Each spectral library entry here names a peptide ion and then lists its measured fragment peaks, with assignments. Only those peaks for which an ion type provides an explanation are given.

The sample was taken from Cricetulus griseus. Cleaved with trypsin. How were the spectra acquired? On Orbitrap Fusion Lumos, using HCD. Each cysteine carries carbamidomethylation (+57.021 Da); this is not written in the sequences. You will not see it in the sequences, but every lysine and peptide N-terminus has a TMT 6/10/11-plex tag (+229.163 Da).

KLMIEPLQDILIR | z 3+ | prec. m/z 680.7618
'158.093' '5.2' y1-NH3
'175.119' '41.5' y1
'183.149' '13.1' int(PL-CO)
'199.181' '5.2' int(IL-CO)
'211.144' '7.5' int(PL)
'227.176' '5.6' int(IL)
'230.171' '35.3' tag ion
'244.093' '6.8' int(QD)
'271.177' '9.7' y2-NH3
'288.204' '7.4' y2
'294.218' '26.9' b1++
'339.204' '9.4' int(PLQ)
'350.761' '48.3' b2++
'357.178' '9.8' int(LQD)
'384.262' '5.2' y3-NH3
'401.288' '8.4' y3
'416.280' '100.0' b3++
'454.230' '26.3' int(PLQD)
'472.823' '36.2' b4++
'514.372' '68.0' y4
'537.345' '79.7' b5++
'567.315' '7.4' int(PLQDI)
'585.871' '27.1' b6++
'587.429' '15.6' b1
'629.399' '16.2' y5
'642.413' '19.3' b7++
'675.091' '5.9' precursor-NH3+++
'700.513' '12.7' b2
'706.442' '6.1' b8++
'740.432' '5.8' y6-NH3
'755.447' '6.0' b9-NH3++
'757.457' '26.6' y6
'763.956' '59.4' b9++
'831.554' '22.2' b3
'870.542' '18.7' y7
'916.643' '5.2' a4
'944.639' '11.7' b4
'967.595' '86.5' y8
'1045.685' '5.7' a5
'1073.680' '25.5' b5
'1078.626' '6.3' y9-H2O
'1096.637' '24.9' y9
'1209.720' '21.5' y10
'1340.761' '13.9' y11
'1453.845' '12.8' y12
Est. probability: 99%

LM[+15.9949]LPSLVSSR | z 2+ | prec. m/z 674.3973
'158.092' '2.1' y1-NH3
'175.119' '10.4' y1
'230.170' '32.9' tag ion
'245.125' '4.0' y2-NH3
'315.259' '13.4' a1
'332.157' '2.4' y3-NH3
'343.254' '10.4' b1
'426.291' '9.6' b2-CH4SO
'490.290' '4.7' b2
'539.375' '9.0' b3-CH4SO
'561.335' '2.1' y5
'603.374' '4.1' b3
'642.398' '100.0' precursor-CH4SO++
'723.460' '6.2' b5-CH4SO
'728.392' '1.9' y7-NH3
'745.420' '17.2' y7
'787.458' '3.8' b5
'836.544' '8.4' b6-CH4SO
'858.504' '6.4' y8
'900.542' '3.6' b6
'935.612' '3.4' b7-CH4SO
'941.541' '19.5' y9-CH4SO
'1022.645' '1.8' b8-CH4SO
Est. probability: 99%